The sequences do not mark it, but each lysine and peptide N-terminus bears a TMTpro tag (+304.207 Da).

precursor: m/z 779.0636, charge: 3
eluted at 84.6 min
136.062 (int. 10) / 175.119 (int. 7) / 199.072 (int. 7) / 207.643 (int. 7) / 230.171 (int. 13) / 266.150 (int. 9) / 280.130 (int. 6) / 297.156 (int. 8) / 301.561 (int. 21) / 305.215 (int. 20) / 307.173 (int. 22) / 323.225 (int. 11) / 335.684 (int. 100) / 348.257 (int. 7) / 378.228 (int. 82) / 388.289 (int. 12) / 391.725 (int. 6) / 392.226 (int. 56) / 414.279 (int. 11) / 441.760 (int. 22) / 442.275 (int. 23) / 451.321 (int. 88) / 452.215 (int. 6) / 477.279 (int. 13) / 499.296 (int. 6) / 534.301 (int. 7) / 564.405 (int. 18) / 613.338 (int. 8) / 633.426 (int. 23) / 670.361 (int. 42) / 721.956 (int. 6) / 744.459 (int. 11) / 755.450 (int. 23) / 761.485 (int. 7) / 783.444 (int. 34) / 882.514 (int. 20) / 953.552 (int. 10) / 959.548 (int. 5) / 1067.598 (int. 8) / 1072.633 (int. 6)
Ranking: {"HGGGGIVANLS[Phospho]EQS[Phospho]LK": "99%"}
Mods: phosphorylation on S11 and phosphorylation on S14
Theoretical neutral mass: 2334.1631 Da
Precursor error: +2.5 ppm
Bond coverage: 10 of 15
Species: Mus musculus
Precursor neutral mass: 2334.169 Da
Order not fixed by the main ion series: L10-S14
Annotated peaks:
451.321  y1
564.405  y2
442.275  b1
499.296  b2
613.338  b4
307.173  b4++
670.361  b5
335.684  b5++
783.444  b6
392.226  b6++
882.514  b7
441.760  b7++
953.552  b8
477.279  b8++
1067.598  b9
534.301  b9++
633.426  y3-H3PO4
761.485  y4-H3PO4
414.279  a1
755.450  a6
305.215  whole tag

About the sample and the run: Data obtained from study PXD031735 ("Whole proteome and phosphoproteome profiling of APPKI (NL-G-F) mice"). The sample comes from Mus musculus. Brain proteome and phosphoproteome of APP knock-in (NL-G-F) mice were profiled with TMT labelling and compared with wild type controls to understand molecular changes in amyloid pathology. Sample details: material: brain. The proteins underwent trypsin digestion. Tandem mass spectra were obtained on Q Exactive HF by means of HCD fragmentation.